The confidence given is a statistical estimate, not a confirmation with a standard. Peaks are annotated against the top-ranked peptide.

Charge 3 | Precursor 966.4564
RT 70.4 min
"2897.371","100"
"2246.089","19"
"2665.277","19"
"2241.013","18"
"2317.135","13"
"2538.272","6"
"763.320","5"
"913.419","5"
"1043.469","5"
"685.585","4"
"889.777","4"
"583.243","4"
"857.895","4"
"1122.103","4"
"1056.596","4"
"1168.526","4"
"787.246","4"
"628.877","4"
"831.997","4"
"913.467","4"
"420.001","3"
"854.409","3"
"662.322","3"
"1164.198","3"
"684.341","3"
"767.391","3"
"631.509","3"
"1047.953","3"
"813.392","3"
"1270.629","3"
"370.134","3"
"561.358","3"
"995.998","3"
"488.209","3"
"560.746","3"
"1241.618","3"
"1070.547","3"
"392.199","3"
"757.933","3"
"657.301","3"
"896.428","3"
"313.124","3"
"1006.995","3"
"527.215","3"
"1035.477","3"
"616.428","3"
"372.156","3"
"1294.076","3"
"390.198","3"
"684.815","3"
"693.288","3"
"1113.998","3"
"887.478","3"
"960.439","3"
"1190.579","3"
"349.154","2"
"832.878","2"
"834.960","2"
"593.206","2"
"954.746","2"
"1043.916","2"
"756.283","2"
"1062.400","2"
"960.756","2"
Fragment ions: y4 at 390.198, y20 at 2246.089, y21 +A at 2317.135, y25 at 2665.277, p-H2O^3+ at 960.439, p at 2897.371
Putative peptide: TMGAGYAGAENPVFYKPNTFMFLGDAK
How sure: tentative, 60%
Next best: none in contention
Neutral mass: 2896.347 Da

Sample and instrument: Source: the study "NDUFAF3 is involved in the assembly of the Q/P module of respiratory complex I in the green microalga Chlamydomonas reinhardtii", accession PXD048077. Organism of origin: Chlamydomonas reinhardtii. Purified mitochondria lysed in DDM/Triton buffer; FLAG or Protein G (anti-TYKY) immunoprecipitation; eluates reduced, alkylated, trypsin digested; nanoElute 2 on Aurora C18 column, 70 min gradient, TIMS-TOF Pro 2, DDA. Digestion enzyme: trypsin. The instrument was Q Exactive.